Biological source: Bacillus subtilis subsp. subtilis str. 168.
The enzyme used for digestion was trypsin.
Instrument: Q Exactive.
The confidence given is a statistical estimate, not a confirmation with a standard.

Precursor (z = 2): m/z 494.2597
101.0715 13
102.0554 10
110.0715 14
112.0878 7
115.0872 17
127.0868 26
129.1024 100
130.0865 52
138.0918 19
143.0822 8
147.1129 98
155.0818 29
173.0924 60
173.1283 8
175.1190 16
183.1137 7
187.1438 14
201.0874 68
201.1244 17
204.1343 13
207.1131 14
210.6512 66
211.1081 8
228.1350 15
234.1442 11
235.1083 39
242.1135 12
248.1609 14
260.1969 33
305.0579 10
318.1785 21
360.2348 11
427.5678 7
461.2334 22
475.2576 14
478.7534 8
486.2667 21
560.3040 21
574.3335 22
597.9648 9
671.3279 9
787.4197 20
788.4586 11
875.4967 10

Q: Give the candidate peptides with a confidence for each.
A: AEVQVE(me)NGK - probable

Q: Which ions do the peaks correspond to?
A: 147.1129 = y1, 204.1343 = y2, 318.1785 = y3, 461.2334 = y4, 560.3040 = y5, 201.0874 = b2, 129.1024 = y1-H2O, 130.0865 = y1-NH3, 671.3279 = y6-NH3, 173.0924 = a2, 101.0715 = imm. Q, 102.0554 = imm. E

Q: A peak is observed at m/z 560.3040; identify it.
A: m/z 560.3040 = y5; the last 5 residues (VENGK), charge 1+.

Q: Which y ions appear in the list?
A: y1, y2, y3, y4 and y5.

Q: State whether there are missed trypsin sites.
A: There are none.